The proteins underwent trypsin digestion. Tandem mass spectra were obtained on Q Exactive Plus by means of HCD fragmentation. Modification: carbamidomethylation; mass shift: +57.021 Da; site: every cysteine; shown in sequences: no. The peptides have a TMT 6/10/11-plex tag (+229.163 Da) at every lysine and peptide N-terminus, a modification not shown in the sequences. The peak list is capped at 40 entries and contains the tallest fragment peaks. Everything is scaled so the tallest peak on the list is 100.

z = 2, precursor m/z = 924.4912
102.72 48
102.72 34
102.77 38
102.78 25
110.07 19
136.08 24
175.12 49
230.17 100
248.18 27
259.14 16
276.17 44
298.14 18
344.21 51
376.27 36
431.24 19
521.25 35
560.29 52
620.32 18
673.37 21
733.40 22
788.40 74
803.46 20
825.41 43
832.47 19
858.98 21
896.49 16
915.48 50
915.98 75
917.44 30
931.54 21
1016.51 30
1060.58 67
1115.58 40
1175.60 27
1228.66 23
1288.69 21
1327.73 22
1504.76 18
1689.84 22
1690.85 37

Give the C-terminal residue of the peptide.
Arginine, R.

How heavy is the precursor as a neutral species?
Taking the proton mass 1.00728 off the m/z and then multiplying by 2 gives 1846.968 Da.

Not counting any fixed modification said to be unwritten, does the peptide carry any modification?
No reportable modification.

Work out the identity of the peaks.
y1+ = 175.12, cleaved tag = 230.17, y2-NH3+ = 259.14, y2+ = 276.17, b1+ = 344.21, b2+ = 431.24, y5+ = 521.25, b3+ = 560.29, y6+ = 620.32, b4+ = 673.37, y7+ = 733.40, b5+ = 788.40, y8+ = 832.47, parent-H2O++ = 915.48, parent-NH3++ = 915.98, b6+ = 917.44, y9+ = 931.54, b7+ = 1016.51, y10+ = 1060.58, b8+ = 1115.58, y11+ = 1175.60, b9+ = 1228.66, y12+ = 1288.69, b10+ = 1327.73, y14+ = 1504.76

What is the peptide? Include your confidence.
NSEIDEVVLVGGMTR, probability 99%

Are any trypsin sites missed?
Count: 0.

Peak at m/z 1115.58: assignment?
m/z 1115.58: b8+, the first 8 residues (NSEIDEVV), charge 1+.

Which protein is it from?
Chaperone protein DnaK (dnaK, A0A6P1ZEN0), residues 325 to 339.